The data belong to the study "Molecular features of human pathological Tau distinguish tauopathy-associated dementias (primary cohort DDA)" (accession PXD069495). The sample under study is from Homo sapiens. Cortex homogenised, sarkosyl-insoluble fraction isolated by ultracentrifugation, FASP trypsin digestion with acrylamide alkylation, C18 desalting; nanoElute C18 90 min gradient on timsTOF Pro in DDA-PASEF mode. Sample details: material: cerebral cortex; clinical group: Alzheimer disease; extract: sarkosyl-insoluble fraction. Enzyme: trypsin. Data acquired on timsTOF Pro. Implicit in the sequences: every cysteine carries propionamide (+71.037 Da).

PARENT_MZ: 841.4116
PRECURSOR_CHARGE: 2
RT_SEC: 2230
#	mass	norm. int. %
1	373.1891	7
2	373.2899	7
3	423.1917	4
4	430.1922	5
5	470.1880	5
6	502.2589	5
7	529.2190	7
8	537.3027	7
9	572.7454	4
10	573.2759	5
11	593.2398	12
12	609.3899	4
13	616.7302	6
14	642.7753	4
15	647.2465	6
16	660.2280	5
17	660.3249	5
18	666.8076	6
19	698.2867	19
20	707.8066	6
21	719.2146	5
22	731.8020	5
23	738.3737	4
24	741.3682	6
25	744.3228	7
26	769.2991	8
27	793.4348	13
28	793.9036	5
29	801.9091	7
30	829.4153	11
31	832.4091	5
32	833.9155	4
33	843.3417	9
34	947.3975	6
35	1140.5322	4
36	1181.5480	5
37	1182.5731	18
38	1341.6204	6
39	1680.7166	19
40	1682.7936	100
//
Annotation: 373.1891 b3 +CVV; 1341.6204 b12; 832.4091 parent-H2O^2+
Possible sequences:
- CVVQPETGDLNNPPK [60%]
Neutral mass: 1680.809 Da